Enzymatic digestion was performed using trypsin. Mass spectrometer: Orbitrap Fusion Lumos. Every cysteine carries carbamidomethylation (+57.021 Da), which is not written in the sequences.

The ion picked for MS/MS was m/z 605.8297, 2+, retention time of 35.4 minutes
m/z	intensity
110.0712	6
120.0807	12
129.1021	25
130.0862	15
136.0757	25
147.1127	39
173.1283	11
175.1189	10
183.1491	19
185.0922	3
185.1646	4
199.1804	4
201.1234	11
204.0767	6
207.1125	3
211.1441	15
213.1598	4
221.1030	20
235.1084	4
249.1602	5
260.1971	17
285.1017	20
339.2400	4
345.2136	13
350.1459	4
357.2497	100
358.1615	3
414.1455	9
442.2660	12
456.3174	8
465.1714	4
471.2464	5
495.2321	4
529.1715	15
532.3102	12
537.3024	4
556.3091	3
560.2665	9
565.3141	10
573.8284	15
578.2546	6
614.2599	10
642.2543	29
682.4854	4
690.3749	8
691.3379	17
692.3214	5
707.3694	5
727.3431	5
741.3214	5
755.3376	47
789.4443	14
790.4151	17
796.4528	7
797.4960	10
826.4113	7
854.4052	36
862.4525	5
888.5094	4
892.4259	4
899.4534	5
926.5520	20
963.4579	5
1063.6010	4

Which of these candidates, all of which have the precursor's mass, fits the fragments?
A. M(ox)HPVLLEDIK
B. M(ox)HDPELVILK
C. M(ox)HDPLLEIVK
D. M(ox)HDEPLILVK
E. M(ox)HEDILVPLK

E fits best. Compare the matched b and y ions: 6 for A, 6 for B, 5 for C, 7 for D and 13 for E.

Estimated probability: 99%
Annotated peaks: 357.2497 (y3+), 755.3376 (b6+), 147.1127 (y1+), 854.4052 (b7+), 642.2543 (b5+), 129.1021 (y1-H2O+), 221.1030 (b2-CH4SO+), 285.1017 (b2+), 926.5520 (y8+), 183.1491 (int(PL-CO)), 691.3379 (b6-CH4SO+), 260.1971 (y2+), 529.1715 (b4+), 211.1441 (int(PL)), 130.0862 (y1-NH3+), 573.8284 (p-CH4SO++), 532.3102 (y9++), 614.2599 (a5+), 414.1455 (b3+), 456.3174 (y4+), 826.4113 (a7+), 110.0712 (Imm-H), 578.2546 (b5-CH4SO+), 727.3431 (a6+), 471.2464 (int(EDIL)), 350.1459 (b3-CH4SO+), 682.4854 (y6+), 465.1714 (b4-CH4SO+), 185.1646 (int(LV-CO)), 339.2400 (y3-H2O+), 213.1598 (int(LV)), 358.1615 (int(EDI))